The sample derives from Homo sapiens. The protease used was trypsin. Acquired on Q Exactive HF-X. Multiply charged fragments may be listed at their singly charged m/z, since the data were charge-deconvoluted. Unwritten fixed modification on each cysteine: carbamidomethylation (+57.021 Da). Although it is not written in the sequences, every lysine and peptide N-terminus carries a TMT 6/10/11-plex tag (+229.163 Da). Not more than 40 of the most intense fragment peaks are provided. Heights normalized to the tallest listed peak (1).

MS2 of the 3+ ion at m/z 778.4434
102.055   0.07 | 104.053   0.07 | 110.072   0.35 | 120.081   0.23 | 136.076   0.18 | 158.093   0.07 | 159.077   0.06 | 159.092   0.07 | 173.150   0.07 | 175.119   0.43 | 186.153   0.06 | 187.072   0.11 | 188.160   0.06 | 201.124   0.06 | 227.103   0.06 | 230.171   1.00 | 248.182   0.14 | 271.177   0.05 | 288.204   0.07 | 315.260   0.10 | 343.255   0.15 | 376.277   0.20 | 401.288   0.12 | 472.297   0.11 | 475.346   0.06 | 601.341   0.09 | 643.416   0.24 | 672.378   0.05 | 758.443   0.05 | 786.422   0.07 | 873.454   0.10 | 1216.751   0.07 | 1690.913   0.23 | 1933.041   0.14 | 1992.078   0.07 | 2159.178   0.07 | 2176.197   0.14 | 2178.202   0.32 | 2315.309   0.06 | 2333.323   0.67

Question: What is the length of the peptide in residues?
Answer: 16 residues.

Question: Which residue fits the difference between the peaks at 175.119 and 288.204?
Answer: The interval measures 113.085 and matches leucine or isoleucine (L/I), residue mass 113.084.

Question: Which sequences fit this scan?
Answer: LEEANSMLTKDIEILR [0.99]

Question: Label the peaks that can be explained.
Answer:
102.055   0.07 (imm(E)) | 104.053   0.07 (imm(M)) | 110.072   0.35 (?) | 120.081   0.23 (?) | 136.076   0.18 (?) | 158.093   0.07 (y1-NH3) | 159.077   0.06 (?) | 159.092   0.07 (?) | 173.150   0.07 (?) | 175.119   0.43 (y1) | 186.153   0.06 (?) | 187.072   0.11 (?) | 188.160   0.06 (?) | 201.124   0.06 (?) | 227.103   0.06 (?) | 230.171   1.00 (whole tag) | 248.182   0.14 (?) | 271.177   0.05 (y2-NH3) | 288.204   0.07 (y2) | 315.260   0.10 (a1) | 343.255   0.15 (b1) | 376.277   0.20 (?) | 401.288   0.12 (y3) | 472.297   0.11 (b2) | 475.346   0.06 (?) | 601.341   0.09 (b3) | 643.416   0.24 (y5) | 672.378   0.05 (b4) | 758.443   0.05 (y6) | 786.422   0.07 (b5) | 873.454   0.10 (b6) | 1216.751   0.07 (y8) | 1690.913   0.23 (b11) | 1933.041   0.14 (b13) | 1992.078   0.07 (?) | 2159.178   0.07 (?) | 2176.197   0.14 (?) | 2178.202   0.32 (?) | 2315.309   0.06 (?) | 2333.323   0.67 (p)

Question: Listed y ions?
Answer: y1, y2, y3, y5, y6 and y8.